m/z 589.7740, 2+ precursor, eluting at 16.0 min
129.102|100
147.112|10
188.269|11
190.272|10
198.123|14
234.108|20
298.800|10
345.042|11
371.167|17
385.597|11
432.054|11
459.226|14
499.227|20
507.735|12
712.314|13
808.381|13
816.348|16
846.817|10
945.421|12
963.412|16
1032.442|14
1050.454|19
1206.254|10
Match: KSFSTEAGHSQ
Confidence in the match: almost certain, 99%
Other contenders: none
Molecular formula: C49H75N15O19; Matched intensity: 44%; Backbone bonds with an ion: 6 of 10; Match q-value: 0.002; Specificity: one end was not made by the enzyme
Labelled peaks: 499.23 [y5] | 234.11 [y2] | 1050.45 [y10] | 371.17 [y3] | 816.35 [y8] | 963.41 [y9] | 1032.44 [y10-H2O] | 198.12 [b2-H2O] | 808.38 [b8] | 945.42 [y9-H2O] | 507.74 [b10-H2O++]

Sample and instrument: The sample was taken from Marchantia polymorpha. Digested with trypsin. Measured on Orbitrap Exploris 480 (HCD).